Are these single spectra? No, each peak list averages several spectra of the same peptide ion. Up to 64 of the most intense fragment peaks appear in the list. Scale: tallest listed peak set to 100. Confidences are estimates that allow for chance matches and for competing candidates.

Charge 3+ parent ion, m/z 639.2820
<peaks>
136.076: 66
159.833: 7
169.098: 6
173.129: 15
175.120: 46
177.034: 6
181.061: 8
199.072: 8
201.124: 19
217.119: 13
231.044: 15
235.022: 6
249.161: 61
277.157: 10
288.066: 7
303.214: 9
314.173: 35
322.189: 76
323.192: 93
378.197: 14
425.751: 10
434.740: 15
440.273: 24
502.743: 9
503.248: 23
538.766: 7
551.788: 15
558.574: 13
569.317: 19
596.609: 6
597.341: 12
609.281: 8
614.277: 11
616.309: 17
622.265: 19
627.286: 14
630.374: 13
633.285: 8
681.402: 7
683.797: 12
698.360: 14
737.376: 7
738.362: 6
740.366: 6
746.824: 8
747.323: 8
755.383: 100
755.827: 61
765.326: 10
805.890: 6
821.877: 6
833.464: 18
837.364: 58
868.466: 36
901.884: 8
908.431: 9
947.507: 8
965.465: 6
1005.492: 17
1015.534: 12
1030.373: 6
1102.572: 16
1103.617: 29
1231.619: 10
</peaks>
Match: IYC(gsh)ESFLGEEHRK
Confidence: near certain
Matched intensity: 38% | Source protein: Phosphoglucomutase (pgm, P36938) | Position in protein: 517-529
Identified fragments: 755.383 (y6), 136.076 (Imm-Y), 249.161 (a2), 868.466 (y7), 440.273 (y3), 569.317 (y4), 616.309 (y10^2), 1102.572 (y9), 551.788 (y9^2), 434.740 (y7^2), 378.197 (y6^2), 698.360 (y5), 1015.534 (y8), 277.157 (b2), 1231.619 (y10), 303.214 (y2), 901.884 (y12^2), 633.285 (parent-H2O^3), 737.376 (y6-H2O), 738.362 (y6-NH3), 1030.373 (b6-H2O)

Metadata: The sample is from Escherichia coli. Peptides were fragmented with HCD.